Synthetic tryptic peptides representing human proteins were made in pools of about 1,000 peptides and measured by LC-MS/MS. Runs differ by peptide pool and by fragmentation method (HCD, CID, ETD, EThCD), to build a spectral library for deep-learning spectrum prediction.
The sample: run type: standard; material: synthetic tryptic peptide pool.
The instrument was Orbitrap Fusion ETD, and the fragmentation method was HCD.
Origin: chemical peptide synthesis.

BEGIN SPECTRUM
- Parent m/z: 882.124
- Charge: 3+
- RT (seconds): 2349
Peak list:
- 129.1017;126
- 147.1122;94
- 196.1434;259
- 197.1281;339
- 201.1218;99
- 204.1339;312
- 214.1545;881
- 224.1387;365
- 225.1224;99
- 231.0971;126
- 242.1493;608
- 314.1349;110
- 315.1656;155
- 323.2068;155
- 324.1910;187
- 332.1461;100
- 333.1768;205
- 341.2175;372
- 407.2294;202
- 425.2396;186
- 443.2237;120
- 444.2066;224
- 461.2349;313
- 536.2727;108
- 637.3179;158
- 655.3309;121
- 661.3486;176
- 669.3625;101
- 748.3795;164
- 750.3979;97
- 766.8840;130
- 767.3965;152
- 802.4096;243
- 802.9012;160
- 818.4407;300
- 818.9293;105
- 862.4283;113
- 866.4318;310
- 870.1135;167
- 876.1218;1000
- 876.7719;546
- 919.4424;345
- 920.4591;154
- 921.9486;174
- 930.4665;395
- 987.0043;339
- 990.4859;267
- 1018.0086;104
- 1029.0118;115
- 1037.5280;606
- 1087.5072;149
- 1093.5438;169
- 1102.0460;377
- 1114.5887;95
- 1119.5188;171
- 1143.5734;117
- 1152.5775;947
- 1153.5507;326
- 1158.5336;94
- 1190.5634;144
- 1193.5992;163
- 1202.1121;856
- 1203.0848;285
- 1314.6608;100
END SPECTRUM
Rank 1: QLVTETLQQASRVAEAGNSSIQEGK
Match probability: 99%
Mods: none
Elemental formula: C109H186N34O42
Theoretical neutral mass: 2643.3464 Da
Cleavages seen: 20 of 24
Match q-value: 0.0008
Order not fixed by the main ion series: Q1-L2, S11-V13, S20-I21
Identified fragments: 129.1017 = y1-H2O; 147.1122 = y1; 201.1218 = internal VT; 204.1339 = y2; 214.1545 = a2; 224.1387 = b2-H2O; 225.1224 = b2-NH3; 231.0971 = internal TE; 242.1493 = b2; 314.1349 = internal TET-H2O; 315.1656 = y3-H2O; 323.2068 = b3-H2O; 324.1910 = b3-NH3; 332.1461 = internal TET; 333.1768 = y3; 341.2175 = b3; 425.2396 = b4-NH3; 443.2237 = y4-H2O; 444.2066 = y4-NH3; 461.2349 = y4; 655.3309 = b6-NH3; 661.3486 = y6; 669.3625 = b12-H2O²⁺; 748.3795 = y7; 766.8840 = y15²⁺; 767.3965 = y15²⁺+i; 802.4096 = y16²⁺; 802.9012 = y16²⁺+i; 818.9293 = b15-H2O²⁺; 862.4283 = y8; 866.4318 = y17²⁺; 876.1218 = p-H2O³⁺; 919.4424 = y9; 920.4591 = y9+i; 921.9486 = y18-NH3²⁺; 930.4665 = y18²⁺; 987.0043 = y19²⁺; 990.4859 = y10; 1029.0118 = y20-NH3²⁺; 1037.5280 = y20²⁺; 1093.5438 = y21-NH3²⁺; 1102.0460 = y21²⁺; 1119.5188 = y11; 1143.5734 = y22-H2O²⁺; 1152.5775 = y22²⁺; 1190.5634 = y12; 1193.5992 = y23-NH3²⁺; 1202.1121 = y23²⁺